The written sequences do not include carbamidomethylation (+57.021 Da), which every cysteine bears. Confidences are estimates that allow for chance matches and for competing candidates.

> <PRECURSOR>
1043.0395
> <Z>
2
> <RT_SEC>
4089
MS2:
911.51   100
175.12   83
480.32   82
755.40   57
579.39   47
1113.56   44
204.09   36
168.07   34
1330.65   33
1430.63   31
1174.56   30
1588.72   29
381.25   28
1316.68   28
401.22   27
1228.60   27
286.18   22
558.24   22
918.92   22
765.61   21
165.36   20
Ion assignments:
- 175.12: y1+ +R
- 401.22: y3+ +PE
- 755.40: y7+
- 911.51: y8+ +R
- 1113.56: y10+ +SD
- 1228.60: y11+ +D
- 381.25: b4+
- 480.32: b5+ +V
- 579.39: b6+ +V
- 1174.56: b11+
- 1330.65: b12+ +R
- 1588.72: y14-NH3+
Likeliest peptide: APVLVVYDDSDRPSGIPER 99%
Modifications: none | Formula: C91H145N25O31 | Calculated monoisotopic mass: 2084.0538 Da | Precursor error: +5.1 ppm | Explained intensity: 71% | Bond coverage: 9 of 18 | Protein: Immunoglobulin lambda variable 3-21 (IGLV3-21, P80748) | Organism: Homo sapiens | Measured neutral mass: 2084.064 Da | Cleavage: one end was not made by the enzyme | Stretches of unproven order: A1-L4, Y7-D8, S10-D11, P13-I16, P17-E18

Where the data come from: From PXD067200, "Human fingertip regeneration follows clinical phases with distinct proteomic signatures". Sample origin: Homo sapiens. The protease here was trypsin. What were the spectra measured on? Q Exactive HF.